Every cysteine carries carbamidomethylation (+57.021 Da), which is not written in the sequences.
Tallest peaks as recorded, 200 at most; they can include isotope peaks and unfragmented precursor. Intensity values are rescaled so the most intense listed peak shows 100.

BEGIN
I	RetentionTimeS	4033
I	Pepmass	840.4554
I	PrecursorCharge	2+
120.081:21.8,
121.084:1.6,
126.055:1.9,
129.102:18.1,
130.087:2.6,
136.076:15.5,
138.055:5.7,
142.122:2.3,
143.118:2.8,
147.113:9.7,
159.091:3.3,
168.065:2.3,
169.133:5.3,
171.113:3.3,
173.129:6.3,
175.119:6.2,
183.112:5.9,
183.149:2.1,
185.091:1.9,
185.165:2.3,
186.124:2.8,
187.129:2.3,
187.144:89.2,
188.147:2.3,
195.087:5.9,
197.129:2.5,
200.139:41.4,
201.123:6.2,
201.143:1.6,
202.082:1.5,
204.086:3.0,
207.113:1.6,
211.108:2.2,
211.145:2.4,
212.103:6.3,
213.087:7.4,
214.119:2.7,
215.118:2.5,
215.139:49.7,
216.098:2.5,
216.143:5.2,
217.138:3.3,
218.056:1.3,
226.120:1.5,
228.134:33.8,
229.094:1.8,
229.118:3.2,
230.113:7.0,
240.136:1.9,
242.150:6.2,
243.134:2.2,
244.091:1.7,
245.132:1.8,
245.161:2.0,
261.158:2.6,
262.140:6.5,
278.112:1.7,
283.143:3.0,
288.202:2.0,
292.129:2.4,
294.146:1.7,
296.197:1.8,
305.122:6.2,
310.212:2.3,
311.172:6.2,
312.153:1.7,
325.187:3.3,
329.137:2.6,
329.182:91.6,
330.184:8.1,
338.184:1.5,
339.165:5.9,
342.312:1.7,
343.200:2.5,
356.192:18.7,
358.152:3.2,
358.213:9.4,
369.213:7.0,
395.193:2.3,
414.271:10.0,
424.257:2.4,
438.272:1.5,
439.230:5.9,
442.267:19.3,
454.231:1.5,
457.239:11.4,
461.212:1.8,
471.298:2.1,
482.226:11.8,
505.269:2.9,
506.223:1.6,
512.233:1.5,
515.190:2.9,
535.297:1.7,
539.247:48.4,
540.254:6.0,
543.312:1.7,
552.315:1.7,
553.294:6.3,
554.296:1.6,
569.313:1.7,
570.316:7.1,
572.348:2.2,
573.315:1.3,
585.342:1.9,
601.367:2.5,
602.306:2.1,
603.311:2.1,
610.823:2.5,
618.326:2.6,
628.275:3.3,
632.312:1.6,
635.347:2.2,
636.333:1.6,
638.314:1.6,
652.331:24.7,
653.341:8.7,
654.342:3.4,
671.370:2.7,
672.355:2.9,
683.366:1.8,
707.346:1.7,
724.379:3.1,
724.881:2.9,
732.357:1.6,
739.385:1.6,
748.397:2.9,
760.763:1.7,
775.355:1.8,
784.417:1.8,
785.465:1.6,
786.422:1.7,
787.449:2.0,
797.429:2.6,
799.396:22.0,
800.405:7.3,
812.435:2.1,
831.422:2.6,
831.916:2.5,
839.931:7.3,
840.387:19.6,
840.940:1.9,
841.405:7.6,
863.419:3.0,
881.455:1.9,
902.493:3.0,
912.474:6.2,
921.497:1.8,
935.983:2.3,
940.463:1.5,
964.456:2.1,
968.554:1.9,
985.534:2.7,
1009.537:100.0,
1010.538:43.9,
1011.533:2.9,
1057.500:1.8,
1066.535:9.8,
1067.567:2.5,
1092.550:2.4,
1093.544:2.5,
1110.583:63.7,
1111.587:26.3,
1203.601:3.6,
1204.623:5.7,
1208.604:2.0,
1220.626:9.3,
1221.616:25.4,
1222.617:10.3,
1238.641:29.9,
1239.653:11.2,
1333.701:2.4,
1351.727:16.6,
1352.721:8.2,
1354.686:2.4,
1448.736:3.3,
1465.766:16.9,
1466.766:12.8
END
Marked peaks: [(147.113, "y1 +K"), (262.140, "y2 +D"), (482.226, "y4 +GY"), (539.247, "y5 +G"), (652.331, "y6 +I"), (799.396, "y7 +F"), (912.474, "y8 +L"), (1009.537, "y9 +P"), (505.269, "y9 2+"), (1110.583, "y10 +T"), (1238.641, "y11 +Q"), (1351.727, "y12 +L"), (1465.766, "y13 +N"), (215.139, "b2 +TI"), (329.182, "b3 +N"), (442.267, "b4 +L"), (671.370, "b6 +QT"), (129.102, "y1-H2O"), (130.087, "y1-NH3"), (1220.626, "y11-H2O"), (1221.616, "y11-NH3"), (610.823, "y11-H2O 2+"), (1448.736, "y13-NH3"), (724.379, "y13-H2O 2+"), (197.129, "b2-H2O"), (311.172, "b3-H2O"), (312.153, "b3-NH3"), (424.257, "b4-H2O"), (552.315, "b5-H2O"), (553.294, "b5-NH3"), (187.144, "a2"), (414.271, "a4"), (143.118, "int(IG-CO)"), (171.113, "int(IG)"), (183.149, "int(PL-CO)"), (200.139, "int(IN-CO)"), (211.145, "int(PL)"), (212.103, "int(QT-H2O)"), (228.134, "int(IN)"), (230.113, "int(QT)"), (242.150, "int(LQ)"), (261.158, "int(LF)"), (278.112, "int(GGY)"), (325.187, "int(LQT-H2O)"), (343.200, "int(LQT)"), (356.192, "int(NLQ)"), (358.213, "int(PLF)"), (457.239, "int(NLQT)"), (471.298, "int(PLFI)"), (585.342, "int(PLFIGG)"), (120.081, "immonium F"), (136.076, "immonium Y"), (121.084, "immonium F M+1"), (188.147, "a2 M+1"), (201.143, "int(IN-CO) M+1"), (216.143, "b2 M+1"), (330.184, "b3 M+1"), (540.254, "y5 M+1"), (554.296, "b5-NH3 M+1"), (724.881, "y13-H2O 2+ M+1"), (800.405, "y7 M+1"), (1010.538, "y9 M+1"), (1011.533, "y9 M+2"), (1111.587, "y10 M+1"), (1222.617, "y11-NH3 M+1"), (1239.653, "y11 M+1"), (1352.721, "y12 M+1"), (1466.766, "y13 M+1")]
Call: TINLQTPLFIGGYDK (prob. 99%)
Mods: none | Theoretical neutral mass: 1678.8930 Da | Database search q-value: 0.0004 | Protein: Basement membrane-specific heparan sulfate proteoglycan core protein (PSYICH_LOCUS13547, A0A9P0D2X8) | Position in protein: 3891-3905 | Residues the ladder does not order: T1-I2, G12-Y13

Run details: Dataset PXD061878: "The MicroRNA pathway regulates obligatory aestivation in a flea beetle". The sample was sourced from Psylliodes chrysocephalus. Experimental condition: material: whole body, adult females (pool of 4). The proteins had been digested by trypsin. MS/MS on Q Exactive, fragmentation by HCD.